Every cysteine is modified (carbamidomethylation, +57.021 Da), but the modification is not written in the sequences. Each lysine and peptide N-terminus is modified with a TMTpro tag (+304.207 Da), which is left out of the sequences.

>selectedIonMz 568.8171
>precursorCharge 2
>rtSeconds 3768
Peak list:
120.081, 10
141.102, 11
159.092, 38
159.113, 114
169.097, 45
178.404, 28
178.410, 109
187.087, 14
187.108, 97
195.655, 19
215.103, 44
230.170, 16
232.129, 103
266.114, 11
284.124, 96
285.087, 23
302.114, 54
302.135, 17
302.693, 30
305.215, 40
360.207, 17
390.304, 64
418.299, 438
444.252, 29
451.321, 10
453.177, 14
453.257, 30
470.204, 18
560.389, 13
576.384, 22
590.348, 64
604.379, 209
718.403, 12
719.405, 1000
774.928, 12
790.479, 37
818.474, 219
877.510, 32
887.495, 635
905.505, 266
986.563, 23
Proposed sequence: IWDVSVN (firm, 98%)
Formula: C46[13C]7H82N10[15N]2O15; Calculated mass: 1135.6198 Da; Error: -0.1 ppm; Matched intensity: 86%; Backbone bonds with an ion: 5 of 6; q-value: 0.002; Protein match: WD repeat-containing protein 1 (WDR1, O75083); Position in protein: 260-266; Taxon: Homo sapiens; Observed mass: 1135.620 Da; Residues the ladder does not order: V6-N7
Annotated peaks: 159.09 imm W | 159.11 internal VS-CO | 169.10 internal VS-H2O | 187.11 internal VS | 215.10 y2-NH3 | 232.13 y2 | 302.11 internal WD | 302.14 y3-NH3 | 305.22 cleaved tag | 390.30 a1 | 418.30 b1 | 576.38 a2 | 604.38 b2 | 719.41 b3 | 790.48 a4 | 818.47 b4 | 877.51 a5 | 887.50 b5-H2O | 905.51 b5 | 986.56 b6-H2O

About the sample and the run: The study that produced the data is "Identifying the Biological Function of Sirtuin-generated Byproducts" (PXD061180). The sample material stems from Homo sapiens. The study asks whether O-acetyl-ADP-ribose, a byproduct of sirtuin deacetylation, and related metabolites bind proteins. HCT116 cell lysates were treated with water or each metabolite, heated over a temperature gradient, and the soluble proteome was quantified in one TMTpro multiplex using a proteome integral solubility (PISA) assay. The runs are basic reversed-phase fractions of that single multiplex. Recorded for this sample: strain: HCT116; material: cell lysate; extract: soluble fraction after 48-58 °C heat gradient; multiplexed treatments: water control, O-acetyl-ADP-ribose, ADP-ribose, nicotinamide, NAD, AMP (1 mM each). The proteins were cleaved with trypsin. Precursors were fragmented using HCD; instrument: Orbitrap Fusion Lumos.